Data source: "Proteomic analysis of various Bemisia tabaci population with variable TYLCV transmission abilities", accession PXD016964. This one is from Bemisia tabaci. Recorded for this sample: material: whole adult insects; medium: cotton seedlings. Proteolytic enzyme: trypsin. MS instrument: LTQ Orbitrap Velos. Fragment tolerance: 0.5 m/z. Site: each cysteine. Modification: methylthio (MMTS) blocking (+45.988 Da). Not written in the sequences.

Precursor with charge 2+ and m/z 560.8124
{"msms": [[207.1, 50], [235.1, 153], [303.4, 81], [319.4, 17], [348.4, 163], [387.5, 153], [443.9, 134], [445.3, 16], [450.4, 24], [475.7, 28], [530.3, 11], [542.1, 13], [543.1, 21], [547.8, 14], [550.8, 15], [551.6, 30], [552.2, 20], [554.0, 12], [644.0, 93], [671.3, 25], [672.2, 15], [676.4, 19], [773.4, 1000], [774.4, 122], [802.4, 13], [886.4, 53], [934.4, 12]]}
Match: YAIPIIMSGR (99%)
Chemical formula: C51H85N13O13S | Calculated mass: 1119.6111 Da | Precursor error: -0.7 ppm | Explained intensity: 82% | Backbone bonds with an ion: 4 of 9 | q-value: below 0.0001 | Species: Bemisia tabaci | Order not shown by the fragments: Y1-A2, P4-I6, S8-R10
Assignments:
773.4 → y7
348.4 → b3
235.1 → b2
387.5 → y7^2
443.9 → y8^2
774.4 → y7 M+1
886.4 → y8
207.1 → a2
671.3 → b6
450.4 → y4
802.4 → b7